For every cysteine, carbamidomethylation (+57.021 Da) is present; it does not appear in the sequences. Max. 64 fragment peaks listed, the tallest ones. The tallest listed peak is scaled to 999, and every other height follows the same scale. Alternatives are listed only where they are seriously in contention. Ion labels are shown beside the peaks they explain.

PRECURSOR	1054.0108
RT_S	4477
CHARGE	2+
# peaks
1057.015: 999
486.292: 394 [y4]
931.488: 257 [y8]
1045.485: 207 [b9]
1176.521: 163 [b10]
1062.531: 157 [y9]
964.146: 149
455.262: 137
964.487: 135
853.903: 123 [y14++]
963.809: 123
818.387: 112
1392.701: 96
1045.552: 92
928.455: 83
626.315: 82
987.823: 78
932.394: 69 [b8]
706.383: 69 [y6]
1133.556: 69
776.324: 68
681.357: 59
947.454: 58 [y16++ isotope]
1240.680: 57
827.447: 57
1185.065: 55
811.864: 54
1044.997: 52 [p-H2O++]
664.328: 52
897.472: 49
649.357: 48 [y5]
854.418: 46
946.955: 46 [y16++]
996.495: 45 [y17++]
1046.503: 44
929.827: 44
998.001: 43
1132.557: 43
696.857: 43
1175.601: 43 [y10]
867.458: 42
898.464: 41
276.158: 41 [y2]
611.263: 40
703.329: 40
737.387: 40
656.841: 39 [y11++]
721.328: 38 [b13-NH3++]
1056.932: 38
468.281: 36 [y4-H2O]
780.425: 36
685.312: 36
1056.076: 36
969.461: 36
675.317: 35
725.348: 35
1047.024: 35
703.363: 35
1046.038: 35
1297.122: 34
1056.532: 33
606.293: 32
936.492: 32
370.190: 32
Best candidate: DVSVCFSHLMPQGYPLEK (firm)
Mods: only the fixed ones
Molecular formula: C94H143N23O28S2
Monoisotopic mass: 2105.9914 Da
Bonds covered: 11 of 17
Observed mass: 2106.007 Da
Order taken from the database: S3-V4, C5-S7, P11-Q12, P15-L16, E17-K18

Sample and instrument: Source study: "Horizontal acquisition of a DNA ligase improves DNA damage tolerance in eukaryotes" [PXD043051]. This sample is of Adineta vaga origin. Sample conditions: material: whole animal soluble protein extract. Proteins were digested with trypsin. The data come from timsTOF Pro.